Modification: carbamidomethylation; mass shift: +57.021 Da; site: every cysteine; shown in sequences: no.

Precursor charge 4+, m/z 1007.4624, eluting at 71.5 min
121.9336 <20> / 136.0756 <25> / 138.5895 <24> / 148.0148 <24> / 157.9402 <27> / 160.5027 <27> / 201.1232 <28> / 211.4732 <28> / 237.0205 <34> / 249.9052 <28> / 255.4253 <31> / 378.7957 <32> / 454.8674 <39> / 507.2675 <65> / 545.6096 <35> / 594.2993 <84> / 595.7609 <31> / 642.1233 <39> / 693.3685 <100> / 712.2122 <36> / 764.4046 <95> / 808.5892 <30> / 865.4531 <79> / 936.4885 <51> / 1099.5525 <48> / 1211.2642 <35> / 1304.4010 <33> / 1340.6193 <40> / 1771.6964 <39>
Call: LDDTSSEFNTQRVECLELDNLM[+15.9949]ETAYATAVSANFR
Match confidence: 0.60
Measured neutral mass: 4025.820 Da
Ion assignments: y4 at 507.2675, y5 at 594.2993, y6 at 693.3685, y7 at 764.4046, y8 at 865.4531, y9 at 936.4885, y10 at 1099.5525, a2 at 201.1232, Y immonium at 136.0756

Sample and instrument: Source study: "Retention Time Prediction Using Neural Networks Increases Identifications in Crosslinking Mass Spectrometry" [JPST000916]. Sample source (organism): Escherichia coli. Sample details: material: Fanconi anaemia monoubiquitin ligase complex; extract: SCX fractionation; fraction: SCX 25 to 28. The peptides result from digestion with trypsin. Spectra were acquired on Q Exactive.